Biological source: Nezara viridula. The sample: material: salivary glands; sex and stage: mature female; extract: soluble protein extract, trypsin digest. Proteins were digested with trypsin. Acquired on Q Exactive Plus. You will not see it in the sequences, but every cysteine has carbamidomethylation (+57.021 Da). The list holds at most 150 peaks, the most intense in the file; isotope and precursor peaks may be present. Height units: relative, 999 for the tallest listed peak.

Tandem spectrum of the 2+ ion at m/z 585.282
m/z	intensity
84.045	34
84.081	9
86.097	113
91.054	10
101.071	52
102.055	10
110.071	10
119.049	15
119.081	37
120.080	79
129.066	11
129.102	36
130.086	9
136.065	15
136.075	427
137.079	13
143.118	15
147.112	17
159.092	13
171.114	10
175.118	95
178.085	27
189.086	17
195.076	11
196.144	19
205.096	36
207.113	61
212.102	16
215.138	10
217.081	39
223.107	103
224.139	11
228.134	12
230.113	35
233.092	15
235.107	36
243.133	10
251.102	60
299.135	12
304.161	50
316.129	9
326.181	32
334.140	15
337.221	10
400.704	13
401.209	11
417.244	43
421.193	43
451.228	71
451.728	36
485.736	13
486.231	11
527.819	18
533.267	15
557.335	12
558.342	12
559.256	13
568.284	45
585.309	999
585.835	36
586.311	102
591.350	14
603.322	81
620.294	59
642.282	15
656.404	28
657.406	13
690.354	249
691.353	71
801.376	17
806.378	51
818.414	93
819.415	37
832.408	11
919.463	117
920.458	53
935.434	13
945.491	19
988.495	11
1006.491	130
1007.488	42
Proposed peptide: YSTQSWIER
Chance of being right: 99%
Modifications: none
Share of listed intensity explained: 75%
Backbone bonds with an ion: 8 of 8
Protein's organism: Nezara viridula
Observed mass: 1168.549 Da
Order taken from the database: none
Fragment matches: imm E-H2O = 84.05, imm L/I = 86.10, imm Q = 101.07, imm E = 102.06, imm Y = 136.08, imm Y iso1 = 137.08, imm W = 159.09, y1 = 175.12, int ST = 189.09, int TQ-H2O = 212.10, int IE-CO = 215.14, a2 = 223.11, int TQ = 230.11, b2-H2O = 233.09, int IE = 243.13, b2 = 251.10, y2 = 304.16, b3-H2O = 334.14, y6-H2O²⁺ = 400.70, y6-H2O²⁺ iso1 = 401.21, y3 = 417.24, y7-H2O²⁺ = 451.23, y7-H2O²⁺ iso1 = 451.73, y4-H2O = 585.31, y4-H2O iso1 = 586.31, y4 = 603.32, y5 = 690.35, y5 iso1 = 691.35, y6 = 818.41, y6 iso1 = 819.42, y7 = 919.46, y7 iso1 = 920.46, y8 = 1006.49, y8 iso1 = 1007.49